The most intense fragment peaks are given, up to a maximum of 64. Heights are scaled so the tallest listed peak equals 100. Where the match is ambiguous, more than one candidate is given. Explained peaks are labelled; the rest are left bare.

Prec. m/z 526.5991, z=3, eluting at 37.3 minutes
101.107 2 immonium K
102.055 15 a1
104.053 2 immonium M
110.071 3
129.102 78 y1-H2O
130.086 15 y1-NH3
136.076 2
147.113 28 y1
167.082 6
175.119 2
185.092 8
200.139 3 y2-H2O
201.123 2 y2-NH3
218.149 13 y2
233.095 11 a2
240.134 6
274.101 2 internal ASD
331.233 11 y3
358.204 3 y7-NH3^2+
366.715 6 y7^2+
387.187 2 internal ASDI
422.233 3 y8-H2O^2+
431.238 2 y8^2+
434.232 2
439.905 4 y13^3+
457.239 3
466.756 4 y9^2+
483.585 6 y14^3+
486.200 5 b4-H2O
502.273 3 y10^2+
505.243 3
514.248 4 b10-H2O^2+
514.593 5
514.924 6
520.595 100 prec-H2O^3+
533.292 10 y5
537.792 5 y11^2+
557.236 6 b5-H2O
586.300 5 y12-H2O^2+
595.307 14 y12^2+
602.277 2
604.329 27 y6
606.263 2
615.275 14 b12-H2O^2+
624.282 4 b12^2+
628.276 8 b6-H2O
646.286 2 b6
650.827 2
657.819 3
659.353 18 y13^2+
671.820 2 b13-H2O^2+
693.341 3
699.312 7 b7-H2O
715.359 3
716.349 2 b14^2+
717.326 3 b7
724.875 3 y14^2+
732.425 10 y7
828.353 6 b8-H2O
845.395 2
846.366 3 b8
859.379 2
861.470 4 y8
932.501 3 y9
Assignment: EMKDAAAEKASDIAK
Match confidence: 99%
Error: -0.8 ppm
Cleavages seen: 13 of 14
Precursor neutral mass: 1576.775 Da

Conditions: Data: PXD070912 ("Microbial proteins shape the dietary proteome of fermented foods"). Conditions of this sample: material: tempeh; extract: SDS lysate, S-Trap tryptic peptides. Protease used: trypsin. Mass spectrometer: Orbitrap Exploris 480. Fragmentation method: HCD.